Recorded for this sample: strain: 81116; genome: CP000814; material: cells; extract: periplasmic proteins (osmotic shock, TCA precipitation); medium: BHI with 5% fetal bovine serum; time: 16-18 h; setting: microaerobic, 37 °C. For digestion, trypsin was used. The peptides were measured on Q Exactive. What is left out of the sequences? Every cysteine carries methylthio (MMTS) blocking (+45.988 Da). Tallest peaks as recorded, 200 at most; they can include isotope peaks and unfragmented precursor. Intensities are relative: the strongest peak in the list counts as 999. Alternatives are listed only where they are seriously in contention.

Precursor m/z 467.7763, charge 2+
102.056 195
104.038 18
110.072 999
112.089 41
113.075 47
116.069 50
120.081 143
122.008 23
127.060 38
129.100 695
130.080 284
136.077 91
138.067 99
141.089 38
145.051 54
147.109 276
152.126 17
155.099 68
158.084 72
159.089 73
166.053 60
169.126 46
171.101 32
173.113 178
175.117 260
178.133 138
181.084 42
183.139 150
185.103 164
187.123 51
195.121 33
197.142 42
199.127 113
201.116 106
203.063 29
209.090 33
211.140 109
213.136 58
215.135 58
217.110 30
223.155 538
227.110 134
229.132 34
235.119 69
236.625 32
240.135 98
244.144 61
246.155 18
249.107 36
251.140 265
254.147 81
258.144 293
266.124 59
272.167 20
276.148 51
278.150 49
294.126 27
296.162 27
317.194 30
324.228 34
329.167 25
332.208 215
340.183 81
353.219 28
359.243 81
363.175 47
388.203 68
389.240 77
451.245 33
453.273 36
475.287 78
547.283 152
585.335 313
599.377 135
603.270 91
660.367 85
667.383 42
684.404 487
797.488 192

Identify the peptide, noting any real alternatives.
- HIVPELAR | high

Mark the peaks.
- immonium E, 102.056
- immonium H, 110.072
- y1, 175.117
- b4-H2O++, 215.135
- a2, 223.155
- y2-NH3, 229.132
- y2, 246.155
- b3-H2O, 332.208
- y3, 359.243
- y5, 585.335
- y6-NH3, 667.383
- y6, 684.404
- y7, 797.488

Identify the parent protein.
Methyltransferase (AJY60_06420, A0AB36G336), residues 160 to 167 (shared; other genes: 8).

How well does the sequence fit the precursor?
Theoretical m/z 467.7771; mass error -1.7 ppm.

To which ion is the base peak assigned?
The signal at m/z 110.072 corresponds to immonium H, namely the immonium ion of histidine.